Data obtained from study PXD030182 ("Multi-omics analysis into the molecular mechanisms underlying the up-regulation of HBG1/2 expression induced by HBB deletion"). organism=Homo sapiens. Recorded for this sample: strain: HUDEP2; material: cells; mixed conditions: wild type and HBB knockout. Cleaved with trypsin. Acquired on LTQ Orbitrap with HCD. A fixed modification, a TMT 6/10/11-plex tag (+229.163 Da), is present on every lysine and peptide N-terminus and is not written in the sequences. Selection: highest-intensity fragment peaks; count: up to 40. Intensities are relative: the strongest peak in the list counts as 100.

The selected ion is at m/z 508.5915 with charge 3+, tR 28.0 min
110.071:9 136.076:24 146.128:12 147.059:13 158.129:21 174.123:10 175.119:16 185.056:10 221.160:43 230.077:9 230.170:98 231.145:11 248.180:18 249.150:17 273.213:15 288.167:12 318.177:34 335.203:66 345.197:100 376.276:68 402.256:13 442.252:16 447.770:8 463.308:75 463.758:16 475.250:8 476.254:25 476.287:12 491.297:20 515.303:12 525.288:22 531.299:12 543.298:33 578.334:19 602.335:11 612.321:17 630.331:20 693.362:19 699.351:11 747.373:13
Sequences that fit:
#1 DPTSSNDDSK (99%)
Mods: only the fixed ones
Theoretical neutral mass: 1522.7517 Da
Precursor mass error: +0.7 ppm
Intensity explained: 54%
Bond coverage: 8 of 9
Organism: Homo sapiens
Neutral mass: 1522.753 Da
Residues the ladder does not order: S5-N6
Fragment assignments: 230.08: internal ND, 230.17: whole tag, 345.20: b1, 376.28: y1, 442.25: b2, 463.31: y2, 515.30: a3, 525.29: b3-H2O, 543.30: b3, 578.33: y3, 602.34: a4, 612.32: b4-H2O, 630.33: b4, 693.36: y4, 699.35: b5-H2O